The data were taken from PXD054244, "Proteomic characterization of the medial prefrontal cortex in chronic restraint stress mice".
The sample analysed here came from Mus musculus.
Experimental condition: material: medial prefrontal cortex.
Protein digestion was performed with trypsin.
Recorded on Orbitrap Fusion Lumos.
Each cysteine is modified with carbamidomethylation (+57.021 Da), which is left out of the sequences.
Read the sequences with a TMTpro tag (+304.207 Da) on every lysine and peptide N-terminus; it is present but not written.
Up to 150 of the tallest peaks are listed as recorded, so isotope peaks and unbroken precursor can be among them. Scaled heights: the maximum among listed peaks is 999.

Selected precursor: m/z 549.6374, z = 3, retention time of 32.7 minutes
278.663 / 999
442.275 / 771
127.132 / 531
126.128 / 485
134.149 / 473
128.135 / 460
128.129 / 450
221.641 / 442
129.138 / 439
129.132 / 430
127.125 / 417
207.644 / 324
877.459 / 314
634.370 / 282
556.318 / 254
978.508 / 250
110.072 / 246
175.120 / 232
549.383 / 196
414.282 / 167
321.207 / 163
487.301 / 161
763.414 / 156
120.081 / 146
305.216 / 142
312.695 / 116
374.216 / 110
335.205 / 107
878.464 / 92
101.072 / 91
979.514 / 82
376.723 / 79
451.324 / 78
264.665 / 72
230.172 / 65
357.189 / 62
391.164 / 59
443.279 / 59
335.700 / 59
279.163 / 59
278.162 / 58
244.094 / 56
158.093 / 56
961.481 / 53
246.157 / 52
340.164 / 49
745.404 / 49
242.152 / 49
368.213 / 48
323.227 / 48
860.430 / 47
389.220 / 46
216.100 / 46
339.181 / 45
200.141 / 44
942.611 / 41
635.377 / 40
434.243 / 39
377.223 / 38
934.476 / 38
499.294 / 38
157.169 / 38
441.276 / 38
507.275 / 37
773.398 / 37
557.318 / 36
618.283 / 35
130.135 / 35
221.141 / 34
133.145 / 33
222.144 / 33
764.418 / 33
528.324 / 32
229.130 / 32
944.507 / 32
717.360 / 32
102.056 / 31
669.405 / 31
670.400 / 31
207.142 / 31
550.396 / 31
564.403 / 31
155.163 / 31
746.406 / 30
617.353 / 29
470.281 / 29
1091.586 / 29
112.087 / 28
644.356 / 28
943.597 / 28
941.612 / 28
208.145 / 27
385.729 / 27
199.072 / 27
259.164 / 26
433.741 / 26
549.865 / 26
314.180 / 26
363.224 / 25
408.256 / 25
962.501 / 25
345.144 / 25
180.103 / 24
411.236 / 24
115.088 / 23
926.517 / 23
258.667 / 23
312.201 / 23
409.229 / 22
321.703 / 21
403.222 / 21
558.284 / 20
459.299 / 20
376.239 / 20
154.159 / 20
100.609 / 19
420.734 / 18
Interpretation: HNLTNEFLQAR (high)
Modified residues: only the fixed ones | Elemental formula: C66[13C]7H116N20[15N]2O21 | Monoisotopic mass: 1645.8861 Da | Mass error: +2.6 ppm | Share of listed intensity explained: 80% | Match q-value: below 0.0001 | Neutral mass: 1645.890 Da
Identified fragments: 175.120: y(1), 246.157: y(2), 374.216: y(3), 487.301: y(4), 634.370: y(5), 763.414: y(6), 877.459: y(7), 978.508: y(8), 1091.586: y(9), 442.275: b(1), 221.641: b(1)(2+), 556.318: b(2), 278.663: b(2)(2+), 669.405: b(3), 335.205: b(3)(2+), 385.729: b(4)(2+), 507.275: b(6)(2+), 158.093: y(1)-17, 229.130: y(2)-17, 357.189: y(3)-17, 745.404: y(6)-18, 860.430: y(7)-17, 961.481: y(8)-17, 376.723: b(4)-18(2+), 433.741: b(5)-18(2+), 414.282: a(1), 528.324: a(2), 216.100: int(TN), 242.152: int(LQ), 244.094: int(NE), 345.144: int(TNE), 389.220: int(FLQ), 391.164: int(NEF), 101.072: imm(Q), 102.056: imm(E), 110.072: imm(H), 112.087: imm(R-17), 120.081: imm(F), 305.216: cleaved tag, 126.128: reporter ion, 127.125: reporter ion, 127.132: reporter ion, 128.129: reporter ion, 128.135: reporter ion, 129.132: reporter ion, 129.138: reporter ion, 130.135: reporter ion, 133.145: reporter ion, 134.149: reporter ion, 222.144: b(1)(2+) isotope, 279.163: b(2)(2+) isotope, 377.223: b(4)-18(2+) isotope, 443.279: b(1) isotope, 557.318: b(2) isotope, 635.377: y(5) isotope, 746.406: y(6)-18 isotope, 764.418: y(6) isotope, 878.464: y(7) isotope, 979.514: y(8) isotope